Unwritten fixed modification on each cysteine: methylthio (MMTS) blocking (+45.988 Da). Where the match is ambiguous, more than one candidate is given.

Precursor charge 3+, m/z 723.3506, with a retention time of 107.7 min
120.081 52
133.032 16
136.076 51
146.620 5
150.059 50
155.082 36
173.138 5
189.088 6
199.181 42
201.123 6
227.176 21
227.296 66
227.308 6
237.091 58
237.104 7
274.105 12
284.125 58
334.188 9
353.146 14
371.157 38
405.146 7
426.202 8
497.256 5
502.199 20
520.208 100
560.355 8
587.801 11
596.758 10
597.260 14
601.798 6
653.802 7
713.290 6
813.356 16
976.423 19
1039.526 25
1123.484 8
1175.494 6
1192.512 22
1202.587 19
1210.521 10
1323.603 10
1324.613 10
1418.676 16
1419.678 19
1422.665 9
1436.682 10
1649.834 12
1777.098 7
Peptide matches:
  ILPVHYSDNYFSLVPGESM	0.90
Molecular formula: C100H146N22O30S
Explained intensity: 68%
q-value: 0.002
Cleavage: one end was not made by the enzyme
Residues whose order the peaks leave open: P3-H5, Y6-N9, F11-S12, L13-V14, P15-E17
Ions assigned: y1 (150.06); y2 (237.09); y5 (520.21); b2 (227.18); b5 (560.36); b9 (1039.53); b10 (1202.59); b10²⁺ (601.80); b12 (1436.68); y4-H2O (405.15); y5-H2O (502.20); b12-H2O (1418.68); a2 (199.18); internal-PG (155.08); internal-SL (201.12); internal-GES (274.11); internal-PGE (284.13); internal-PVH (334.19); internal-PGES (371.16); imm F (120.08); imm Y (136.08); b12-H2O M+1 (1419.68)

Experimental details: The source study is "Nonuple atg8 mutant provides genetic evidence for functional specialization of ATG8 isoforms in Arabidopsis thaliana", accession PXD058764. The sample was taken from Arabidopsis thaliana. Recorded for this sample: strain: Col-0; material: seedlings, 7-day-old; extract: streptavidin pull-down of biotinylated proteins, on-bead trypsin digest. enzyme=trypsin. Fragmentation: HCD; instrument: Orbitrap Exploris 480.